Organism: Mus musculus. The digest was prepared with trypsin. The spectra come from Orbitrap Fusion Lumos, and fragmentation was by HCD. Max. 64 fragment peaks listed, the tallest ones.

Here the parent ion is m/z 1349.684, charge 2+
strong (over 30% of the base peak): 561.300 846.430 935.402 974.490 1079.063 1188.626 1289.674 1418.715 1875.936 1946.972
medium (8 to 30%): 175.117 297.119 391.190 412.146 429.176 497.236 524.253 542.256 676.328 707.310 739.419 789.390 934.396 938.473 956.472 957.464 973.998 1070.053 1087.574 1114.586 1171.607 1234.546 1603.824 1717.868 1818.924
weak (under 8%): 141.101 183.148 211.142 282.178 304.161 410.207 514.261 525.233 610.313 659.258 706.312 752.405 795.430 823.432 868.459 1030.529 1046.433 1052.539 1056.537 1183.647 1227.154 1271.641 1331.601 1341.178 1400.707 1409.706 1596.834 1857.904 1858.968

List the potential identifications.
{"LDQGGAPLAGTNK(+57.02)ETTIQGLDGLSER": "90%"}

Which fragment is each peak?
175.12 y1
304.16 y2
391.19 y3
514.26 a6
524.25 b6-H2O
525.23 b6-NH3
542.26 b6
561.30 y5
676.33 y6
752.41 b8
823.43 b9
846.43 y8
938.47 y17 2+
956.47 y9-H2O
957.46 y9-NH3
974.00 y18 2+
974.49 y9
1030.53 y19 2+
1070.05 y20-H2O 2+
1079.06 y20 2+
1087.57 y10
1114.59 y21 2+
1171.61 y23 2+
1188.63 y11
1271.64 y12-H2O
1289.67 y12
1341.18 precursor-NH3 2+
1400.71 y13-H2O
1409.71 b14
1418.72 y13
1603.82 y14
1717.87 y15
1818.92 y16
1857.90 y17-H2O
1875.94 y17
1946.97 y18